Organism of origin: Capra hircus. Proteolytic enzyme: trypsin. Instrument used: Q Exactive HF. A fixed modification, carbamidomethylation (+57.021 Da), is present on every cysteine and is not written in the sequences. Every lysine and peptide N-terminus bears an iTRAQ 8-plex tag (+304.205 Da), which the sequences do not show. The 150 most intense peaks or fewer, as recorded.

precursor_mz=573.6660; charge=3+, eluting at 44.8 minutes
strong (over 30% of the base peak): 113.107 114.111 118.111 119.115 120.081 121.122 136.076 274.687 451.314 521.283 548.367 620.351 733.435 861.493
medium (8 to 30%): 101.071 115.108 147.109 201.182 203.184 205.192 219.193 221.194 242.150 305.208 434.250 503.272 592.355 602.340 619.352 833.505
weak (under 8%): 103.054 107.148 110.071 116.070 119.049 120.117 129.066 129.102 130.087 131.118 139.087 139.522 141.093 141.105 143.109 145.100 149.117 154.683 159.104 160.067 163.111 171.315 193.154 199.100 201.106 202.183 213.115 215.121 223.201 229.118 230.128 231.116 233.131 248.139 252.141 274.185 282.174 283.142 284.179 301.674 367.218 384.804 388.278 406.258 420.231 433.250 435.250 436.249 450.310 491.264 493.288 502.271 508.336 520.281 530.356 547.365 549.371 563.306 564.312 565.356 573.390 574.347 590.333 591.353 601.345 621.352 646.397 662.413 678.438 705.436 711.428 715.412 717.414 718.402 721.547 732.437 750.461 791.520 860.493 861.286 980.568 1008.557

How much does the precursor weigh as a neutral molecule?
1717.976 Da, calculated as (m/z − 1.00728) × 3.

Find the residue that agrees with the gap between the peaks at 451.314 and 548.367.
The step is 97.053; proline (P) has residue mass 97.053 and matches it.

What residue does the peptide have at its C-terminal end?
Lysine (K)

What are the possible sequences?
ESVLQFYPK, near certain

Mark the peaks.
101.071 [imm Q], 113.107 [tag reporter], 114.111 [tag reporter], 115.108 [tag reporter], 118.111 [tag reporter], 119.115 [tag reporter], 120.117 [tag reporter], 121.122 [tag reporter], 136.076 [imm Y], 242.150 [int LQ], 274.687 [y2++], 305.208 [intact tag], 367.218 [y6+++], 406.258 [a1], 434.250 [b1], 435.250 [b1 13C], 451.314 [y1], 493.288 [a2], 503.272 [b2-H2O], 521.283 [b2], 530.356 [y2-H2O], 548.367 [y2], 549.371 [y2 13C], 592.355 [a3], 602.340 [b3-H2O], 620.351 [b3], 621.352 [b3 13C], 705.436 [a4], 711.428 [y3], 733.435 [b4], 861.493 [b5], 980.568 [a6], 1008.557 [b6]